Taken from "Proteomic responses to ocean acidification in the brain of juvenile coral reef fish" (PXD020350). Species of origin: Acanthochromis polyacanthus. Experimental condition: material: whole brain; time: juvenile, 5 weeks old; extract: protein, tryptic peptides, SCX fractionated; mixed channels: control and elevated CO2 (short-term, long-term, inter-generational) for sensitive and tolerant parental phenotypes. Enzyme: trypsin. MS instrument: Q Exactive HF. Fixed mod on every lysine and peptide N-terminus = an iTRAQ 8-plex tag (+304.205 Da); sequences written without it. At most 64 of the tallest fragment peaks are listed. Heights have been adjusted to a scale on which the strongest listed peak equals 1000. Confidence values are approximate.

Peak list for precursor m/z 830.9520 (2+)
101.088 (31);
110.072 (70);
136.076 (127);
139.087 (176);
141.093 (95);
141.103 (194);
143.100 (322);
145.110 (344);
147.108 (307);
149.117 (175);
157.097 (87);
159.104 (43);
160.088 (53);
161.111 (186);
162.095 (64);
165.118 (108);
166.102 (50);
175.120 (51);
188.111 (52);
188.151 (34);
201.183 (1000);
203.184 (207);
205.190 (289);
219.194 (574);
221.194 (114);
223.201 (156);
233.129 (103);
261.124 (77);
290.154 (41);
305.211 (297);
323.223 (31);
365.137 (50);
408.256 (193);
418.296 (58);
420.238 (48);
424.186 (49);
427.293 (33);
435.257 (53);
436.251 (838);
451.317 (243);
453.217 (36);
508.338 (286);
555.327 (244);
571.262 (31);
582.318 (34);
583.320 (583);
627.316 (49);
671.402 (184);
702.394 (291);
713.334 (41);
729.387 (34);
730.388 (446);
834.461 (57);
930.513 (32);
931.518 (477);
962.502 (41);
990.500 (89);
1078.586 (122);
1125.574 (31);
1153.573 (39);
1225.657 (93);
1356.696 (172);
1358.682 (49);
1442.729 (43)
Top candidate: MFFPYYGK, secure
Mods: only the fixed ones | Backbone bonds with an ion: 7 of 7 | Species: Acanthochromis polyacanthus | Precursor neutral mass: 1659.889 Da
Marked peaks:
Y immonium 136.076
int(PY-CO) 233.129
int(PY) 261.124
intact tag 305.211
a1 408.256
int(PYY) 424.186
b1 436.251
y1 451.317
y2 508.338
a2 555.327
b2 583.320
y3 671.402
a3 702.394
b3 730.388
y4 834.461
y5 931.518
b5 990.500
y6 1078.586
a6 1125.574
b6 1153.573
y7 1225.657